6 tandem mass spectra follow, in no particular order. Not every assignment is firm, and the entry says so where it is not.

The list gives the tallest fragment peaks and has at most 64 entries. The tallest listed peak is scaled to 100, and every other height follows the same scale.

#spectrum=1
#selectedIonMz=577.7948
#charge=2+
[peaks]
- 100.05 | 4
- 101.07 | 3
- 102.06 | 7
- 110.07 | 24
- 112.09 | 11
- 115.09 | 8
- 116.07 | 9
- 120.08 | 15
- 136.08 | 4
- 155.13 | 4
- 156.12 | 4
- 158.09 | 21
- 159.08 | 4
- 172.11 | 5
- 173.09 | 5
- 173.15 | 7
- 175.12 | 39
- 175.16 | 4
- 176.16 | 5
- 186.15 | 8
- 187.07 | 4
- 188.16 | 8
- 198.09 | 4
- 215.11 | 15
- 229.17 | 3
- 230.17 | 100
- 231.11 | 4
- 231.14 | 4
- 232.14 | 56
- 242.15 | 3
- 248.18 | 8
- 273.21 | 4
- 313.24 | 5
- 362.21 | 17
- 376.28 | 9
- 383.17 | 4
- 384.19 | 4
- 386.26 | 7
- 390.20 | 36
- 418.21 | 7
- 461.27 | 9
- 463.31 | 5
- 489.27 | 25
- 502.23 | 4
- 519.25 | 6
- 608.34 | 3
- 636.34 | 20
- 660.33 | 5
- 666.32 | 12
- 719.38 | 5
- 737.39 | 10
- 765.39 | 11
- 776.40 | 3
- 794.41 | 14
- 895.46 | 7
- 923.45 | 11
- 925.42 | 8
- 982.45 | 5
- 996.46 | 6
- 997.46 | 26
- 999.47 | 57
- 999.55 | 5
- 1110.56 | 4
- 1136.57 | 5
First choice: [+229.1629]-C[+57.0215]VFTGEGR
How sure: confident
Share of listed intensity explained: 62%; Bonds covered: 7 of 7; Measured neutral mass: 1153.575 Da; Residues the ladder does not order: none
Marked peaks: y1 (175.12) | y2 (232.14) | y4 (418.21) | y5 (519.25) | y6 (666.32) | y7 (765.39) | b1 (390.20) | b2 (489.27) | b3 (636.34) | b4 (737.39) | b5 (794.41) | b6 (923.45) | y1-17 (158.09) | y2-17 (215.11) | y5-17 (502.23) | b4-18 (719.38) | b5-18 (776.40) | a1 (362.21) | a2 (461.27) | a3 (608.34) | a6 (895.46) | int TG (159.08) | int GE (187.07) | immonium E (102.06) | immonium R-17 (112.09) | immonium F (120.08) | tag ion (230.17)

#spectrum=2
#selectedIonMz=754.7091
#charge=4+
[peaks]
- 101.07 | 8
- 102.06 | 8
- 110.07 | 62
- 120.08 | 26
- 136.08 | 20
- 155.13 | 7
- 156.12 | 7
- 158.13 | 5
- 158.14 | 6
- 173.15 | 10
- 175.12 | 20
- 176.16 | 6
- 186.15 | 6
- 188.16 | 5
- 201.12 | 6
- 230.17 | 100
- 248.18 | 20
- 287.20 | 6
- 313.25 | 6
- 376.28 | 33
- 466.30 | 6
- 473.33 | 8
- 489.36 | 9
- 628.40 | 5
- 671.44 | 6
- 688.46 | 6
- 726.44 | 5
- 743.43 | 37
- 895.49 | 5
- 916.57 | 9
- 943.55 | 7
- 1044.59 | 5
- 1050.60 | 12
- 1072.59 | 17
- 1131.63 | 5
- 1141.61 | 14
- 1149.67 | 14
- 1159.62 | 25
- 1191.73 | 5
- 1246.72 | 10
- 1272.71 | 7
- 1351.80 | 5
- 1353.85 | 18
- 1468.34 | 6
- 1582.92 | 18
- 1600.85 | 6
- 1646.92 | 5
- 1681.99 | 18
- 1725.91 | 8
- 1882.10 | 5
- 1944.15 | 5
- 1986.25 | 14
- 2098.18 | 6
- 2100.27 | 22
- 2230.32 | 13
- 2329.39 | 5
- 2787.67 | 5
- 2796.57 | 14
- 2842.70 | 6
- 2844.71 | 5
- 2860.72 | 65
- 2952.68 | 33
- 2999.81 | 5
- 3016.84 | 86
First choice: [+229.1629]-GLTSVINQK[+229.1629]LK[+229.1629]DDEVAQLK[+229.1629]
How sure: fairly confident
Share of listed intensity explained: 21%; Bonds covered: 4 of 18; Measured neutral mass: 3014.807 Da; Residues the ladder does not order: G1-D13, E14-V15, A16-Q17
Marked peaks: y1 (376.28) | y2 (489.36) | y4 (688.46) | y6 (916.57) | b13 (2100.27) | a3 (473.33) | immonium Q (101.07) | immonium E (102.06) | tag ion (230.17)

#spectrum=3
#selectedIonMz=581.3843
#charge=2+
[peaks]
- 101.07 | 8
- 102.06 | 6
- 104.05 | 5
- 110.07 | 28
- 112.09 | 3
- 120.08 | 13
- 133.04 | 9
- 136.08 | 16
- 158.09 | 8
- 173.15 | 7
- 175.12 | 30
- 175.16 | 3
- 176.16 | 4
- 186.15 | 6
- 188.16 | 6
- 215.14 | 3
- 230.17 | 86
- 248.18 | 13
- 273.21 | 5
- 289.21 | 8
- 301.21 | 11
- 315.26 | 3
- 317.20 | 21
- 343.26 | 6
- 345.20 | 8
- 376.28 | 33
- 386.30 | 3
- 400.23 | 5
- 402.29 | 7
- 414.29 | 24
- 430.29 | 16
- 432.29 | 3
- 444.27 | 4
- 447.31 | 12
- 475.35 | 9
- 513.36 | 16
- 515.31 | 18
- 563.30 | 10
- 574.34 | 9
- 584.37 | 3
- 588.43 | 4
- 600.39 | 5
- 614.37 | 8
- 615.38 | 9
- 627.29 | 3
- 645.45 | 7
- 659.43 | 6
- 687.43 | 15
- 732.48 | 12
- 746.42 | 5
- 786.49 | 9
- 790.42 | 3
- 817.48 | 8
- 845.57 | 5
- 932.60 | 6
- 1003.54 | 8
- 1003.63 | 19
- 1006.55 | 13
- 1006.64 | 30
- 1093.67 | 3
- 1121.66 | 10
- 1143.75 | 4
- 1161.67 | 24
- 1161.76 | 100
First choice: [+229.1629]-SISGLVK[+229.1629]
How sure: confident
Share of listed intensity explained: 43%; Bonds covered: 6 of 6; Measured neutral mass: 1160.754 Da; Residues the ladder does not order: none
Marked peaks: y1 (376.28) | y2 (475.35) | y3 (588.43) | y4 (645.45) | y5 (732.48) | y6 (845.57) | b1 (317.20) | b2 (430.29) | b4 (574.34) | b5 (687.43) | b6 (786.49) | a1 (289.21) | a2 (402.29) | a5 (659.43) | precursor (1161.76) | tag ion (230.17)

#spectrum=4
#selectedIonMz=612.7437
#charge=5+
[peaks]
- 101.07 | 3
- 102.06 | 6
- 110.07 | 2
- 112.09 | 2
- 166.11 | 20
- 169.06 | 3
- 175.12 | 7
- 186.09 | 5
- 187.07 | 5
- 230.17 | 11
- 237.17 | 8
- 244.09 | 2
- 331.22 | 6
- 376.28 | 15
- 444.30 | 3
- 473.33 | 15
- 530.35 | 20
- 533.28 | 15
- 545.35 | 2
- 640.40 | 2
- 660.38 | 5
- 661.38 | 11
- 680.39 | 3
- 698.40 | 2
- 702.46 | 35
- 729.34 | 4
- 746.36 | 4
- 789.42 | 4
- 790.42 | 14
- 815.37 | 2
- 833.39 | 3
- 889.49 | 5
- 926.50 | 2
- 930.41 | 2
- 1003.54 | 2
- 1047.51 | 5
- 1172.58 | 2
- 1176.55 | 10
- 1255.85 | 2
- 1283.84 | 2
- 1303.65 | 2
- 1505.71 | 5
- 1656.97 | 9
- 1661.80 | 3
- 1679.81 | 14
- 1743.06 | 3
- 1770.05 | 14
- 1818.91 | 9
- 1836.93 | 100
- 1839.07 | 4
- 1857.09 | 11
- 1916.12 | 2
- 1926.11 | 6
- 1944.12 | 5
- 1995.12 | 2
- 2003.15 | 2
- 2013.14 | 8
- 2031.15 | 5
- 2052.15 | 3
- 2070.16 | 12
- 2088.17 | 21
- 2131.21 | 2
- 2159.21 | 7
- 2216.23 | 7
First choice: [+229.1629]-K[+229.1629]DPSK[+229.1629]NQGGGLSSSGAGEGQGPK[+229.1629]
How sure: confident
Share of listed intensity explained: 45%; Bonds covered: 12 of 22; Measured neutral mass: 3058.682 Da; Residues the ladder does not order: K1-D2, P3-G10, E18-Q20
Marked peaks: y1 (376.28) | y2 (473.33) | y2^2+ (237.17) | y3 (530.35) | b2 (702.46) | b10 (1656.97) | b11 (1770.05) | b12 (1857.09) | b13 (1944.12) | b14 (2031.15) | b15 (2088.17) | b16 (2159.21) | b17 (2216.23) | y4-18 (640.40) | y5-17 (698.40) | b12-18 (1839.07) | b13-18 (1926.11) | b14-18 (2013.14) | b15-18 (2070.16) | a13 (1916.12) | a14 (2003.15) | a16 (2131.21) | int GAG (186.09) | int GEG (244.09) | immonium Q (101.07) | immonium E (102.06) | tag ion (230.17)

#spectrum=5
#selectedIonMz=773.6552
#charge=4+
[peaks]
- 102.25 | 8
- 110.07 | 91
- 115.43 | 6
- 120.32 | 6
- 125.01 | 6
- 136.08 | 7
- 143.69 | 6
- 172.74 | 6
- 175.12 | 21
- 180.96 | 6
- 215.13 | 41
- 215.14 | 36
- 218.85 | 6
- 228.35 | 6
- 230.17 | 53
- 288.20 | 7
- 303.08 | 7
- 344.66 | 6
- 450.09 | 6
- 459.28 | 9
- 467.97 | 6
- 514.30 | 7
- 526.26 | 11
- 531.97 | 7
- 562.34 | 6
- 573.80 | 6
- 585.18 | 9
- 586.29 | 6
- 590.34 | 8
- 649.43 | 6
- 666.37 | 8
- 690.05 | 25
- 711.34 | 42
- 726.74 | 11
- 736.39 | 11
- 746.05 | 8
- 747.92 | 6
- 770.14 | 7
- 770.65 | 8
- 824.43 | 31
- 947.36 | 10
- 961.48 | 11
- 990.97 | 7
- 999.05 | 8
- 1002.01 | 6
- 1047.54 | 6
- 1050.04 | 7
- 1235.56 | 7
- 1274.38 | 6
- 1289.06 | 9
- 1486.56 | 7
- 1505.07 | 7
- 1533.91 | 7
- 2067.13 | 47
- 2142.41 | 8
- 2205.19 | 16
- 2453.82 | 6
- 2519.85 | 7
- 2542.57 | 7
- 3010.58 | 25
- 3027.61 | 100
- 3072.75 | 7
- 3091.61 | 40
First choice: [+229.1629]-NRPGSALEK[+229.1629]EVESM[+15.9949]GAHLNAYSTR
How sure: fairly confident
Share of listed intensity explained: 40%; Bonds covered: 7 of 23; Measured neutral mass: 3090.592 Da; Residues the ladder does not order: N1-E10, V11-E12, S13-A16, N19-A20, Y21-T23
Marked peaks: y1 (175.12) | y4 (526.26) | y6 (711.34) | y7 (824.43) | y8 (961.48) | b10^3+ (514.30) | b12^3+ (590.34) | b16-64 (2067.13) | precursor (3091.61) | immonium H (110.07) | immonium Y (136.08) | tag ion (230.17)

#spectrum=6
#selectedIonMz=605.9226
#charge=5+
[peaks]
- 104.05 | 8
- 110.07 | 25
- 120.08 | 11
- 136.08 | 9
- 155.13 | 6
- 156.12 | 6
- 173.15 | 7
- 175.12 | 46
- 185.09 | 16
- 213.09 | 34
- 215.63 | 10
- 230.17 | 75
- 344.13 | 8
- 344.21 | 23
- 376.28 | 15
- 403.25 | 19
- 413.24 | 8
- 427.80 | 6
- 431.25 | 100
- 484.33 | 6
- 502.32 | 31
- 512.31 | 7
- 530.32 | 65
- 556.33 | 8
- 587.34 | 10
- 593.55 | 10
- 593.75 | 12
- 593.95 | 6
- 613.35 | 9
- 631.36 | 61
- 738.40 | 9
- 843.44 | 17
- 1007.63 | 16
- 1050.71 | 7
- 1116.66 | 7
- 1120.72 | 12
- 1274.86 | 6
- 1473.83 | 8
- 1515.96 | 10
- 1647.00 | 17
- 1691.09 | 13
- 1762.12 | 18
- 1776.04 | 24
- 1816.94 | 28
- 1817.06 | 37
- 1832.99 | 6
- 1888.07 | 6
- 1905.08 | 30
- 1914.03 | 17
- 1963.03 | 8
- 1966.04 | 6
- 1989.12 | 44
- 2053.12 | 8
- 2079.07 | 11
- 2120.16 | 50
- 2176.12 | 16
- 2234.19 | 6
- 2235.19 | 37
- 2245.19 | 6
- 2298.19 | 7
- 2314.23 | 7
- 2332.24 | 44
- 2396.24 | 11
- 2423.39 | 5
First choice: [+229.1629]-NSVTPDMM[+15.9949]EEMYK[+229.1629]K[+229.1629]AHAAIR
How sure: tentative
Could also be: [+229.1629]-NSVTPDM[+15.9949]MEEMYK[+229.1629]K[+229.1629]AHAAIR, tentative
The site of the modification is ambiguous.
Measured neutral mass: 3024.577 Da
Marked peaks under the best match: y1 (175.12) | y9 (1515.96) | y10 (1647.00) | y11 (1776.04) | y12 (1905.08) | y15 (2298.19) | b1 (344.21) | b2 (431.25) | b3 (530.32) | b4 (631.36) | b6 (843.44) | y12-17 (1888.07) | y15-64 (2234.19) | b2-18 (413.24) | b3-18 (512.31) | b4-18 (613.35) | a2 (403.25) | a3 (502.32) | int PD-28 (185.09) | int PD (213.09) | int PDM (344.13) | immonium M (104.05) | immonium H (110.07) | immonium Y (136.08) | tag ion (230.17)

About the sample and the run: The sample is from Homo sapiens. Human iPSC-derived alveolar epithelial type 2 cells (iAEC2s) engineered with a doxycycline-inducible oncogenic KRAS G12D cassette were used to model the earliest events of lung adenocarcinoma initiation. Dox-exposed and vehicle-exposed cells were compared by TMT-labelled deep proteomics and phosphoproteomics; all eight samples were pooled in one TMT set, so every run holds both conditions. Proteins were digested with trypsin. Measurements were performed with Q Exactive HF-X as the instrument. Processing: isotope clusters collapsed and converted to charge 1; other peaks left as measured.